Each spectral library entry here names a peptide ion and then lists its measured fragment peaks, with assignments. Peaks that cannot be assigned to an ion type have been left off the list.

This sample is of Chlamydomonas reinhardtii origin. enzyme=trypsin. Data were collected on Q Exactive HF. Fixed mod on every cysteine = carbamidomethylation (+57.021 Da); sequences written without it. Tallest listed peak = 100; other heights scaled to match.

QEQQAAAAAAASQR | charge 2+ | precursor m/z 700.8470
{101.072, 2} <a(1)>
{175.119, 2} <y(1)>
{230.114, 1} <a(2)>
{240.098, 8} <b(2)-H2O>
{257.124, 4} <int. QQ>
{258.108, 3} <b(2)>
{369.141, 8} <b(3)-NH3>
{386.169, 5} <b(3)>
{461.245, 6} <y(4)>
{497.200, 6} <b(4)-NH3>
{532.282, 9} <y(5)>
{568.244, 5} <b(5)-NH3>
{603.316, 11} <y(6)>
{674.359, 39} <y(7)>
{745.395, 49} <y(8)>
{816.436, 100} <y(9)>
{887.474, 90} <y(10)>
{1015.524, 69} <y(11)>
{1143.589, 23} <y(12)>
Posterior probability: 99%

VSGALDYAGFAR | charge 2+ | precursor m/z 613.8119
{120.081, 10} <Imm-F>
{136.076, 5} <Imm-Y>
{159.114, 2} <a(2)>
{175.120, 9} <y(1)>
{177.102, 2} <int. GF-CO>
{205.097, 9} <int. GF>
{216.098, 5} <int. SGA>
{226.119, 6} <b(3)-H2O>
{242.150, 2} <int. GAL>
{244.130, 2} <b(3)>
{276.134, 8} <int. AGF>
{315.166, 2} <b(4)>
{450.246, 8} <y(4)>
{504.261, 3} <y(5)-NH3>
{521.284, 14} <y(5)>
{684.347, 73} <y(6)>
{799.378, 100} <y(7)>
{912.452, 38} <y(8)>
{1040.514, 66} <y(10)>
{1127.553, 68} <y(11)>
Posterior probability: 99%